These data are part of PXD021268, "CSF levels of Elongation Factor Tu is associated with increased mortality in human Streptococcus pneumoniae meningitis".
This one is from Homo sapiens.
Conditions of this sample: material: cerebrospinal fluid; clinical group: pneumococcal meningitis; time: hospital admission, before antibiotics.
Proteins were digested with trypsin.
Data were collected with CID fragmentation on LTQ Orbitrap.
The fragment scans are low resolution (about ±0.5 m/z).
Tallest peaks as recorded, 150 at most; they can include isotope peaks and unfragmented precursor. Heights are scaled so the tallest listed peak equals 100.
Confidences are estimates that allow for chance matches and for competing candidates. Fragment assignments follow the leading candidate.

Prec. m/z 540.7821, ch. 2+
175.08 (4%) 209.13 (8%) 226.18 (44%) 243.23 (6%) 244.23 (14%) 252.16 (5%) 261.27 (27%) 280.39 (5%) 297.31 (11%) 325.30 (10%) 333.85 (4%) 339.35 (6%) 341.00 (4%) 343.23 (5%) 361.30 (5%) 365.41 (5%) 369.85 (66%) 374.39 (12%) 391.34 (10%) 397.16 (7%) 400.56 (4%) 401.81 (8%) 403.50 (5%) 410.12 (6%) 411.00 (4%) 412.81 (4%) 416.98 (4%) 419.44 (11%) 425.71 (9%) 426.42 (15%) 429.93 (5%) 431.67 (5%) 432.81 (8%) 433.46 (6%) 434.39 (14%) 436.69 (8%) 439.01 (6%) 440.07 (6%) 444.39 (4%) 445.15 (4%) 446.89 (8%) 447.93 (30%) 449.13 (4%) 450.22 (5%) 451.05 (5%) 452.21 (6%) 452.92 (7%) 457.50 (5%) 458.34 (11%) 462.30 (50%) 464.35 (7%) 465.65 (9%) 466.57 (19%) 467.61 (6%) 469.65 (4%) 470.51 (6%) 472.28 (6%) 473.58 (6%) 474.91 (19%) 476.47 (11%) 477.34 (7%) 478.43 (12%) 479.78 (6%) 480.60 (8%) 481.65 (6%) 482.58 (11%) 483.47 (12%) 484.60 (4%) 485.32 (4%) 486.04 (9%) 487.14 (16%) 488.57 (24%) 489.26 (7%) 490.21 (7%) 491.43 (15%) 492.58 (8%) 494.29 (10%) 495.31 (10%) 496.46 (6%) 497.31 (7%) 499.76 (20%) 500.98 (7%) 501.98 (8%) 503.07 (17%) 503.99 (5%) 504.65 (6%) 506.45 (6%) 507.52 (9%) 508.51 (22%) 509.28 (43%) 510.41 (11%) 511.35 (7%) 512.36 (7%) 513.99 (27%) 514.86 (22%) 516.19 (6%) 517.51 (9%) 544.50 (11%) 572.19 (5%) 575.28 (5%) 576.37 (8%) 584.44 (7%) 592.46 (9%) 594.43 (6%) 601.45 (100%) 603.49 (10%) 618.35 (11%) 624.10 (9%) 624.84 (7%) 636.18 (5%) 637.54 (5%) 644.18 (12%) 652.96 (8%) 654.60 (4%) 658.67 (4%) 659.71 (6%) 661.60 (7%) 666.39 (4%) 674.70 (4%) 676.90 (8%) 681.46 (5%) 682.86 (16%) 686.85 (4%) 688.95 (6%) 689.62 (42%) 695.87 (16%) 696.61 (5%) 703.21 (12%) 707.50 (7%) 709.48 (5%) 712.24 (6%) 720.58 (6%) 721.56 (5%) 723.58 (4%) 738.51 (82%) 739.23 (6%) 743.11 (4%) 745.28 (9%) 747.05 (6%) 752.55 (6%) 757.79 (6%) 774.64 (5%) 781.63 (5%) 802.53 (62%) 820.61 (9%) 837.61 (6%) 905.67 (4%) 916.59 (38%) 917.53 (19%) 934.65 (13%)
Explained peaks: y2+ +NK = 261.27, y3+ +I = 374.39, y5+ +GL = 544.50, y6+ +G = 601.45, y7+ +H = 738.51, y7++ = 369.85, y8+ +V = 837.61, y8++ = 419.44, y9++ +G = 447.93, b2+ +[Carbamidomethyl]-EG = 244.23, b3+ +V = 343.23, b6+ +HGG = 594.43, b7+ +L = 707.50, b9+ +IN = 934.65, b2-H2O+ = 226.18, b3-H2O+ = 325.30, b4-H2O+ = 462.30, b8-H2O+ = 802.53, b9-H2O+ = 916.59, b8+ or y8-NH3+ = 820.61
Rank 1: [Carbamidomethyl]-EGVHGGLINK
How sure: low
Competing matches: E[Carbamidomethyl]GVHGGLINK [very low]
Too few site-determining ions to place the modification firmly.